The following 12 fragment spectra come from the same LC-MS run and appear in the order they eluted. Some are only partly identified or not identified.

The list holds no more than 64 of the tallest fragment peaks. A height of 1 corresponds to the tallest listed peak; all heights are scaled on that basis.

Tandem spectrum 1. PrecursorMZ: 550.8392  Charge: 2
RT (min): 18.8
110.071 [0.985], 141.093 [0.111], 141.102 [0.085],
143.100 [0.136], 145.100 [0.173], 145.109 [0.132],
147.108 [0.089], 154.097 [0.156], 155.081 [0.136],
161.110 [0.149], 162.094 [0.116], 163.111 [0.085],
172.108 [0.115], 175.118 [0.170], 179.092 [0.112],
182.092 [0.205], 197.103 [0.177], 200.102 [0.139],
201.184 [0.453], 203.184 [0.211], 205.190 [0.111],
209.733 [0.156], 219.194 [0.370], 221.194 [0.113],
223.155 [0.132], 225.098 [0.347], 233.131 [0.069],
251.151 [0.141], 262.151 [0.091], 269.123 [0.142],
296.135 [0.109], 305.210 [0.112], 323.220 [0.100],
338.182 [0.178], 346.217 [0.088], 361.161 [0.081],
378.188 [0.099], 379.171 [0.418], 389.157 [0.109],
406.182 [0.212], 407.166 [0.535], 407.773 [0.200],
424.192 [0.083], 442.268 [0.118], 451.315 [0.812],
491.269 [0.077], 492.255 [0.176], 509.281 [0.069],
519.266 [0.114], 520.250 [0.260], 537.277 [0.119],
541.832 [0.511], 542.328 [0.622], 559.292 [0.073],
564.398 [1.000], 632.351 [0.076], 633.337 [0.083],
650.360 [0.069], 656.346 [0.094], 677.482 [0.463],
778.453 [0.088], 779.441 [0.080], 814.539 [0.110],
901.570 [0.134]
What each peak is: {"451.315": "y1", "564.398": "y2", "677.482": "y3", "814.539": "y4", "407.773": "y4^2+", "901.570": "y5", "200.102": "b2", "424.192": "b4", "537.277": "b5", "650.360": "b6", "182.092": "b2-H2O", "269.123": "b3-H2O", "406.182": "b4-H2O", "407.166": "b4-NH3", "519.266": "b5-H2O", "520.250": "b5-NH3", "632.351": "b6-H2O", "633.337": "b6-NH3", "172.108": "a2", "509.281": "a5", "541.832": "p-H2O^2+", "542.328": "p-NH3^2+", "197.103": "internal SH-CO", "223.155": "internal HL-CO", "225.098": "internal SH", "251.151": "internal HL", "296.135": "internal ASH", "338.182": "internal SHL", "110.071": "imm. H", "305.210": "whole tag"}
Assignment: QASHLLK[iTRAQ8plex] (very strong)

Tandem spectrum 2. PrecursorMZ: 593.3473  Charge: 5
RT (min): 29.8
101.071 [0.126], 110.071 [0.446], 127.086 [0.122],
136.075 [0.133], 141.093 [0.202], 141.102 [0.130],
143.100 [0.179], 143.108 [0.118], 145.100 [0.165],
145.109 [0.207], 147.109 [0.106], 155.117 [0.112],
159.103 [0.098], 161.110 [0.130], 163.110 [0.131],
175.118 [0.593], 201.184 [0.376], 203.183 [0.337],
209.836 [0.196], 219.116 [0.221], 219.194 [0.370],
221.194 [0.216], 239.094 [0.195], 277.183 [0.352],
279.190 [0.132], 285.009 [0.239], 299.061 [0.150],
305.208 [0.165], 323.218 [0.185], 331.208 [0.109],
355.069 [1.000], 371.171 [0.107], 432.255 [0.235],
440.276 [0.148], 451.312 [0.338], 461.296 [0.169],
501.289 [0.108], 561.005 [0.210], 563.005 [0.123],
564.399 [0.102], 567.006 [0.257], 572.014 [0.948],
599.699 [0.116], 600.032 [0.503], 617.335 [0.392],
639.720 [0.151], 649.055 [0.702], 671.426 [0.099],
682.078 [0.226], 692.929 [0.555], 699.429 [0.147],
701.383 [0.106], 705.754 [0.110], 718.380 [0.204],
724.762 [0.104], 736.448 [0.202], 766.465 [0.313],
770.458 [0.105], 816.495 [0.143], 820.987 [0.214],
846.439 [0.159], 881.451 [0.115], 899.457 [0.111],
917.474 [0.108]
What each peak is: {"175.118": "y1", "331.208": "y3", "432.255": "y4", "617.335": "y6", "718.380": "y7", "846.439": "y9", "917.474": "y10", "671.426": "b4^2+", "567.006": "b7^3+", "600.032": "b8^3+", "649.055": "b9^3+", "682.078": "b10^3+", "705.754": "b11^3+", "724.762": "b12^3+", "899.457": "y10-H2O", "101.071": "imm. Q", "305.208": "whole tag"}
Assignment: [iTRAQ8plex]-GK[iTRAQ8plex]K[iTRAQ8plex]DQQTVFVAGATGQTGVR selected as M+2 (very strong)

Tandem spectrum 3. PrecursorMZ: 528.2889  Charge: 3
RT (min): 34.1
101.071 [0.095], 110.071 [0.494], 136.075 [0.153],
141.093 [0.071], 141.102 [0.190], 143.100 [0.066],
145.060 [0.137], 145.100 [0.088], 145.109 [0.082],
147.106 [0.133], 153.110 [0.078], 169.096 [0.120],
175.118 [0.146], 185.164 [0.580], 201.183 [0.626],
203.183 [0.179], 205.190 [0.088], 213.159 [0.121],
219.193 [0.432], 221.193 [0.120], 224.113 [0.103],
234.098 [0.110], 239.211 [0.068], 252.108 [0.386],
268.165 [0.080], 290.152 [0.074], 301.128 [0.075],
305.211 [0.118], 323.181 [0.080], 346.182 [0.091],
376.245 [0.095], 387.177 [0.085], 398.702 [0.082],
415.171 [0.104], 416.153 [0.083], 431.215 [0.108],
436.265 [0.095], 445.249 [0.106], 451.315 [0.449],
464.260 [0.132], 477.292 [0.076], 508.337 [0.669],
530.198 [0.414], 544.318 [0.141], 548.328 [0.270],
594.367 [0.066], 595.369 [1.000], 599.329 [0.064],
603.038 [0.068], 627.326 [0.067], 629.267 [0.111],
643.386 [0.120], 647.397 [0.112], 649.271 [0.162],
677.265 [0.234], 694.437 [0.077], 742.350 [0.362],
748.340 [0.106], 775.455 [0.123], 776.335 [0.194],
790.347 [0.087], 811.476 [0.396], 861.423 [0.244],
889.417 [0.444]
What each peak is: {"451.315": "y1", "508.337": "y2", "595.369": "y3", "694.437": "y4", "213.159": "b2", "464.260": "b5", "627.326": "b6", "742.350": "b7", "889.417": "b8", "185.164": "a2", "436.265": "a5", "599.329": "a6", "861.423": "a8", "252.108": "internal GGH", "415.171": "internal GGHY", "416.153": "internal HYD", "110.071": "imm. H", "136.075": "imm. Y", "305.211": "whole tag"}
Assignment: LVGGHYDFVSGK[iTRAQ8plex] (very strong)

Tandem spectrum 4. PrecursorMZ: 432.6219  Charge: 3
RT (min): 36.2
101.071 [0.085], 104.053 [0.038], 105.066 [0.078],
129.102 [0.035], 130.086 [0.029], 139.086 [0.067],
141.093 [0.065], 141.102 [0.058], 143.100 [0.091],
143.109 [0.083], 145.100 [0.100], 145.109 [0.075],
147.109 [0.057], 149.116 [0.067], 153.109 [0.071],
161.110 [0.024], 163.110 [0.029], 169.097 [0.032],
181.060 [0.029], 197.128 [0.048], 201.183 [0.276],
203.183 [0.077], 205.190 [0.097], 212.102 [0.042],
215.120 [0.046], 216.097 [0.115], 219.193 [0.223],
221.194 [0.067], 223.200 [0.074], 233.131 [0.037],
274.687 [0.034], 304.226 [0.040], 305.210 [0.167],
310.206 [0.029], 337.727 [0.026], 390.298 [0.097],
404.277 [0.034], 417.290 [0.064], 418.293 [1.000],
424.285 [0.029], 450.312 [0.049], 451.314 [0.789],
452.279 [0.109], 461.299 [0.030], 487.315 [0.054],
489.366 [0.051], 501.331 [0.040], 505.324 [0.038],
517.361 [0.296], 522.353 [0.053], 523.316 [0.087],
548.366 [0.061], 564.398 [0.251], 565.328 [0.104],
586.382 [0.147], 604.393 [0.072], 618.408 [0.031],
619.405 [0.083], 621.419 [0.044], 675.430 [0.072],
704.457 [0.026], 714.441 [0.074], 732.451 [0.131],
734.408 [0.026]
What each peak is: {"451.314": "y1", "522.353": "y2", "619.405": "y3", "310.206": "y3^2+", "418.293": "b1", "517.361": "b2", "675.430": "b4", "505.324": "y2-NH3", "390.298": "a1", "489.366": "a2", "305.210": "whole tag"}
Assignment: [iTRAQ8plex]-LVGTPAK[iTRAQ8plex] selected as M+2 (moderate) / [iTRAQ8plex]-SLVAGLK[iTRAQ8plex] (very weak)

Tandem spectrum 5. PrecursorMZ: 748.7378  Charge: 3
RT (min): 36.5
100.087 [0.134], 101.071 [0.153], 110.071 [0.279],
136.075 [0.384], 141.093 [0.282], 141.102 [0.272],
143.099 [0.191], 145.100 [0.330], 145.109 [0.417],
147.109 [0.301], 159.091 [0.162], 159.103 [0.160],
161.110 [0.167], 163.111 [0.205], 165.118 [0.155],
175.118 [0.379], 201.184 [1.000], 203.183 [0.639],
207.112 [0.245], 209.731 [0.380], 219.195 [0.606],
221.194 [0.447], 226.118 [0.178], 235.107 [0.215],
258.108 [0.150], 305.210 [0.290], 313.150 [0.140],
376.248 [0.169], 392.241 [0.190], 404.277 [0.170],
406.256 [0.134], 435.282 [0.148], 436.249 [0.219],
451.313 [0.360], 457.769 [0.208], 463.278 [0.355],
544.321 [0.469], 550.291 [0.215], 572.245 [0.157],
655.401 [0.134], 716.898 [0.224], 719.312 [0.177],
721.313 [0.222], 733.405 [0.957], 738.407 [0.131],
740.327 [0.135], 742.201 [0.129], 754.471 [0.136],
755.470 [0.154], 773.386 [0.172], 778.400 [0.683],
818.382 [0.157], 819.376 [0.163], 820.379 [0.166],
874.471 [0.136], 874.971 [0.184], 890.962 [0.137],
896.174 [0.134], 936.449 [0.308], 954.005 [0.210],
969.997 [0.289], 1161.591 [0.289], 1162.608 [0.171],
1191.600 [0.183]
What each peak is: {"175.118": "y1", "544.321": "y4", "773.386": "y6", "936.449": "y7", "733.405": "y9^2+", "436.249": "b1", "550.291": "b2", "778.400": "b4", "969.997": "b11-NH3^2+", "101.071": "imm. Q", "136.075": "imm. Y", "305.210": "whole tag"}
Assignment: [iTRAQ8plex]-MNLDPK[iTRAQ8plex]YNDQQLR selected as M+1 (very strong)

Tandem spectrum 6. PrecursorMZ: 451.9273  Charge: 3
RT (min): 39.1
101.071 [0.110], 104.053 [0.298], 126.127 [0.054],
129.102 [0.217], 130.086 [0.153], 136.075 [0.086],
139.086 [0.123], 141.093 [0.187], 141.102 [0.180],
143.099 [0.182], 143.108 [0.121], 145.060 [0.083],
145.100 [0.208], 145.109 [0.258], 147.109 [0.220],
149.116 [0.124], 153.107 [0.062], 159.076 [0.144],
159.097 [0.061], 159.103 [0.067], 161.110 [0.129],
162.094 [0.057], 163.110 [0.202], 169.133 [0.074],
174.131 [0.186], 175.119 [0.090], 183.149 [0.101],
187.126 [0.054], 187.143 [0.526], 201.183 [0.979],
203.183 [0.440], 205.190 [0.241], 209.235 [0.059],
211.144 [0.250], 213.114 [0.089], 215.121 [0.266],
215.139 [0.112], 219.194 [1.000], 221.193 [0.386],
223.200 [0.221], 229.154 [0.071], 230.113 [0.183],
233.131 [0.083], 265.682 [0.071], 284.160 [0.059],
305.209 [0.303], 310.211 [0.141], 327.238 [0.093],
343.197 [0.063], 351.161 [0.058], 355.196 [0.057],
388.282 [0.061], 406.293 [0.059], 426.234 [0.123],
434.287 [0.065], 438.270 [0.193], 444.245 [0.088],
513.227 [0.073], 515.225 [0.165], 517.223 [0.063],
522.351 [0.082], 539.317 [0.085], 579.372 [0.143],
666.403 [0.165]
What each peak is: {"522.351": "y2", "579.372": "y3", "666.403": "y4", "215.139": "b2", "444.245": "b5", "434.287": "y1-NH3", "284.160": "b3-H2O", "355.196": "b4-H2O", "426.234": "b5-H2O", "539.317": "b6-H2O", "187.143": "a2", "104.053": "imm. M", "305.209": "whole tag"}
Assignment: TLSAALMSGAK[iTRAQ8plex] (strong)

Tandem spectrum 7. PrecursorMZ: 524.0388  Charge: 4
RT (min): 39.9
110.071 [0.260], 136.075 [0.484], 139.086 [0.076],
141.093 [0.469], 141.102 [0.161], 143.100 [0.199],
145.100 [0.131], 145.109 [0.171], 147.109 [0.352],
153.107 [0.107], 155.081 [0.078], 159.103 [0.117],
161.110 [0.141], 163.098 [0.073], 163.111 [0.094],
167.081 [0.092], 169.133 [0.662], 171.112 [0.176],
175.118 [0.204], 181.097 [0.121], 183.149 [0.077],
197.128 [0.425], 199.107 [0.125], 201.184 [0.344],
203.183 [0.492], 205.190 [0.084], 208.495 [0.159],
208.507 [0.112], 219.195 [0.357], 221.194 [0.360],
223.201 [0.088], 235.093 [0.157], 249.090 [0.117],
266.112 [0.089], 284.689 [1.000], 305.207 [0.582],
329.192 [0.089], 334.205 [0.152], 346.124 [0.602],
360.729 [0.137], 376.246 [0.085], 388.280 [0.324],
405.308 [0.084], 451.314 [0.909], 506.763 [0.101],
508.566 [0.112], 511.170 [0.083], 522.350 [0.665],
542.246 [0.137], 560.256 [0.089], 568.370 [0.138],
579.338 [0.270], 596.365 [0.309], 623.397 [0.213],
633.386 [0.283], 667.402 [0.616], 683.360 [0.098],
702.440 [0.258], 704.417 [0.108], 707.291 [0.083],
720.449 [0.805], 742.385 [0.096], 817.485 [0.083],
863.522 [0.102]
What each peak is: {"451.314": "y1", "522.350": "y2", "623.397": "y3", "720.449": "y4", "360.729": "y4^2+", "596.365": "b2", "667.402": "b3", "334.205": "b3^2+", "863.522": "b5", "506.763": "b6^2+", "702.440": "y4-H2O", "579.338": "b2-NH3", "405.308": "a1", "568.370": "a2", "346.124": "internal PVC[Methylthio]", "511.170": "internal C[Methylthio]ITM[Oxidation]", "560.256": "internal PVC[Methylthio]IT", "707.291": "internal PVC[Methylthio]ITM[Oxidation]", "136.075": "imm. Y"}
Assignment: K[iTRAQ8plex]YAPVC[Methylthio]ITM[Oxidation]PTAK[iTRAQ8plex] (moderate) / [iTRAQ8plex]-KYAPVC[Methylthio]ITM[Oxidation]PTAK[iTRAQ8plex] (very weak)

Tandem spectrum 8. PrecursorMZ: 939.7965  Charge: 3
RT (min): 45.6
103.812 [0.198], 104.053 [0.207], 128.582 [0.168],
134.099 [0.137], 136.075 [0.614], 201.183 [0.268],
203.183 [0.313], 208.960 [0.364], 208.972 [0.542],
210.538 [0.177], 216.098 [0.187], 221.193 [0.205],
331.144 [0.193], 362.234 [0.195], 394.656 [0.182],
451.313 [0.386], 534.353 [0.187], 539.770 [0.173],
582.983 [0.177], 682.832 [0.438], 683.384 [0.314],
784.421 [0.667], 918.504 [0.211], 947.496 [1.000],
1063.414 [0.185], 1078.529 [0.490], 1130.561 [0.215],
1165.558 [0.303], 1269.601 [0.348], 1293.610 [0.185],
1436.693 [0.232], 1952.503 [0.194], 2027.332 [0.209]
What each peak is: {"451.313": "y1", "1269.601": "y9", "683.384": "b6", "784.421": "b7", "947.496": "b8", "1078.529": "b9", "539.770": "b9^2+", "1165.558": "b10", "1293.610": "b11", "682.832": "b12^2+", "534.353": "y2-CH4SO", "1436.693": "y11-NH3", "216.098": "internal SQ", "104.053": "imm. M", "136.075": "imm. Y"}
Assignment: RVQLADTYMSQAALGDANQDAM[Oxidation]K[iTRAQ8plex] (strong)

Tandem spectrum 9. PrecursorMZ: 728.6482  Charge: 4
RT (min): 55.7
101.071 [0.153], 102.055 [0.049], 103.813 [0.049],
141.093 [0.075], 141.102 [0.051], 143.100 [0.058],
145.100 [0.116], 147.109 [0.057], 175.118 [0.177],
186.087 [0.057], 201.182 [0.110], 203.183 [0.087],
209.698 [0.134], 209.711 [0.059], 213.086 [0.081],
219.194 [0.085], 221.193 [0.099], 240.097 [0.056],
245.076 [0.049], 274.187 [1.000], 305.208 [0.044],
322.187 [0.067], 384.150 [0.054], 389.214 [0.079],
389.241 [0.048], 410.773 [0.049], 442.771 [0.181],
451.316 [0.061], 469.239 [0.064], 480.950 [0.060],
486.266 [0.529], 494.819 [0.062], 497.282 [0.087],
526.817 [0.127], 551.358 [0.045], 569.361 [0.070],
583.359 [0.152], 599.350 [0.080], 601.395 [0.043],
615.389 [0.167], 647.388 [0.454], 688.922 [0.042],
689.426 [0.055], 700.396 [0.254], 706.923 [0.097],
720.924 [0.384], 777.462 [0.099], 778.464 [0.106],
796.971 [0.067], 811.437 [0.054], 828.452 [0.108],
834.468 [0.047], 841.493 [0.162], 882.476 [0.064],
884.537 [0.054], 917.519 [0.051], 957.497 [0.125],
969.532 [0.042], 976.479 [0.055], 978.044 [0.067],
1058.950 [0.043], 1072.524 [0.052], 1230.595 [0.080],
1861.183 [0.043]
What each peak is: {"175.118": "y1", "274.187": "y2", "389.214": "y3", "486.266": "y4", "599.350": "y5", "700.396": "y6", "828.452": "y7", "957.497": "y8", "1072.524": "y9", "1230.595": "y11", "884.537": "b2", "442.771": "b2^2+", "526.817": "b4^2+", "583.359": "b5^2+", "647.388": "b6^2+", "720.924": "b7^2+", "777.462": "b8^2+", "841.493": "b9^2+", "978.044": "b12^2+", "469.239": "y4-NH3", "811.437": "y7-NH3", "969.532": "b12-NH3^2+", "186.087": "internal QG", "213.086": "internal PD", "245.076": "internal DE", "601.395": "internal K[iTRAQ8plex]PA", "101.071": "imm. Q", "102.055": "imm. E"}
Assignment: [iTRAQ8plex]-M[Oxidation]K[iTRAQ8plex]PAIQFIQGTDEQTIPDVR (very strong)

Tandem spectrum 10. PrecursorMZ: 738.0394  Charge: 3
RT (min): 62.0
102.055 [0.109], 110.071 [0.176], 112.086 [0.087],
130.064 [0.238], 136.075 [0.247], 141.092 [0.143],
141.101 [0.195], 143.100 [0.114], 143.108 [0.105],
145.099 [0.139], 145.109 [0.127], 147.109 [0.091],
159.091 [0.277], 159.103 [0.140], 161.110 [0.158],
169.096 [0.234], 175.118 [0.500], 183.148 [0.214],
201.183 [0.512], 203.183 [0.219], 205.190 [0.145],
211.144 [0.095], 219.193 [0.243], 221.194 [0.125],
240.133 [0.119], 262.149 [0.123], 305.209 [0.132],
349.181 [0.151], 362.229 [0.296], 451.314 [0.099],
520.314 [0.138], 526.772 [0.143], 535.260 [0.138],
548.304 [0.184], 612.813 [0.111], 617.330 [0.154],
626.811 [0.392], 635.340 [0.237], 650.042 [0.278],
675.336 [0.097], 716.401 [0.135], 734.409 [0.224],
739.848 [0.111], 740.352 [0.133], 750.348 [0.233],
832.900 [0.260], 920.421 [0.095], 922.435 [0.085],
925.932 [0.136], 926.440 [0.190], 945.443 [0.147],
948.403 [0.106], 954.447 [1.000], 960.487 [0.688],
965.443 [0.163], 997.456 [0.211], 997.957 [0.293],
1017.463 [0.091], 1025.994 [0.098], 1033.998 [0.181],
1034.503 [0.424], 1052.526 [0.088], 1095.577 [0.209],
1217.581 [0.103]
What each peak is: -
Assignment: unidentified

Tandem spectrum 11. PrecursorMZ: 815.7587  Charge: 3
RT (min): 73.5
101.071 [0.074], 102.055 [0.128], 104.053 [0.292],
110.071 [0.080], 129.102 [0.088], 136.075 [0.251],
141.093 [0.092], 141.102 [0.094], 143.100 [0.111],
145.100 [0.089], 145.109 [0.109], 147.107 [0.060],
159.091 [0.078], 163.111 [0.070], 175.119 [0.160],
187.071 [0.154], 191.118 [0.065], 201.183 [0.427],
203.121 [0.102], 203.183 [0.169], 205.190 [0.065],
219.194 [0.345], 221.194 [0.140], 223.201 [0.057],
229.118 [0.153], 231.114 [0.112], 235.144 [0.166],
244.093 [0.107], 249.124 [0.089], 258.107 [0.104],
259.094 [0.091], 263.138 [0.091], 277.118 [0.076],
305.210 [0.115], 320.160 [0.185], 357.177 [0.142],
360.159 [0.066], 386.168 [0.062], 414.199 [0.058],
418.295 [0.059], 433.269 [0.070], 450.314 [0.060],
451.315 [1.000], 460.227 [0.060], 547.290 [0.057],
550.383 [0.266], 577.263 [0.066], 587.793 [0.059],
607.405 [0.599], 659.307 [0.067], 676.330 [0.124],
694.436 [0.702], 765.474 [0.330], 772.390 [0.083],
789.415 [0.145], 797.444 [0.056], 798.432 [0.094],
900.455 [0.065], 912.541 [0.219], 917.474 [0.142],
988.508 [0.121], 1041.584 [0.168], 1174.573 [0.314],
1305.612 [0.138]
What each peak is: {"451.315": "y1", "550.383": "y2", "607.405": "y3", "694.436": "y4", "765.474": "y5", "912.541": "y6", "1041.584": "y7", "263.138": "b2", "320.160": "b3", "547.290": "b5", "676.330": "b6", "789.415": "b7", "917.474": "b8", "988.508": "b9", "1174.573": "b11", "1305.612": "b12", "659.307": "b6-NH3", "772.390": "b7-NH3", "900.455": "b8-NH3", "235.144": "a2", "187.071": "internal GE", "203.121": "internal MV-CO", "229.118": "internal VE", "231.114": "internal MV", "244.093": "internal NE", "249.124": "internal EF-CO", "258.107": "internal AGE", "277.118": "internal EF", "357.177": "internal LNE", "360.159": "internal EMV", "386.168": "internal QAGE", "414.199": "internal GLNE", "101.071": "imm. Q", "102.055": "imm. E", "104.053": "imm. M", "136.075": "imm. Y", "305.210": "whole tag"}
Assignment: VYGLNEIQAGEMVEFASGVK[iTRAQ8plex] (very strong)

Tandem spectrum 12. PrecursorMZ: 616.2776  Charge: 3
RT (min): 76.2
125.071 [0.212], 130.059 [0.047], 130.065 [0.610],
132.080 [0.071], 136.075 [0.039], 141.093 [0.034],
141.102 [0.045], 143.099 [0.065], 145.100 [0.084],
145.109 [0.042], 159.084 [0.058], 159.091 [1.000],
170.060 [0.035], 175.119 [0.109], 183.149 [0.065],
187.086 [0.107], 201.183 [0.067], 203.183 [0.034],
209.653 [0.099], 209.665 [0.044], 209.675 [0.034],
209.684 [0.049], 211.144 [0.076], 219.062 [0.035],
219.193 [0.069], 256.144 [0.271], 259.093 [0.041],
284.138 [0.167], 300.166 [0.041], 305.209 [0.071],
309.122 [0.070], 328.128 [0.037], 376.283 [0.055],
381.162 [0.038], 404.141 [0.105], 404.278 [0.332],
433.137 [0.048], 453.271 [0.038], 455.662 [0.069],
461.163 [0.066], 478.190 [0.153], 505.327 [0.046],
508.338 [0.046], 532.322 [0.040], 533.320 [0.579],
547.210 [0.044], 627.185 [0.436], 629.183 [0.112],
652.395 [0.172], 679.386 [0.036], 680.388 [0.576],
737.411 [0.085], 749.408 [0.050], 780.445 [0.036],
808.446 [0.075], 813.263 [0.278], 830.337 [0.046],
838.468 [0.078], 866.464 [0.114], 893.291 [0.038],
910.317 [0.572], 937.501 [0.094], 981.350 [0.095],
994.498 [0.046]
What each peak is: {"175.119": "y1", "478.190": "y4", "627.185": "y5", "813.263": "y6", "910.317": "y7", "455.662": "y7^2+", "981.350": "y8", "404.278": "b1", "533.320": "b2", "680.388": "b3", "866.464": "b4", "937.501": "b5", "404.141": "y3-NH3", "461.163": "y4-NH3", "893.291": "y7-NH3", "376.283": "a1", "505.327": "a2", "652.395": "a3", "838.468": "a4", "256.144": "internal PW-CO", "284.138": "internal PW", "433.137": "internal PWC[Methylthio]", "159.091": "imm. W", "305.209": "whole tag"}
Assignment: [iTRAQ8plex]-VEFWAPWC[Methylthio]GPC[Methylthio]R (very strong)

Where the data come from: organism=Triticum aestivum. Near-isogenic wheat lines differing at the drought tolerance QTL qDSI.4B.1 on chromosome 4BS (tolerant versus susceptible isolines) were grown under well-watered or drought stress conditions, and flag leaves were sampled 7 days after anthesis. Leaf proteomes were compared by iTRAQ 8-plex labelling to find proteins behind the tolerance, with three biological replicates. Sample details: strain: near-isogenic line pair qDSI.4B.1-8; material: flag leaf; time: 7 days after anthesis; fraction: 8. Digestion enzyme: trypsin. Measurements were performed with Q Exactive HF as the instrument.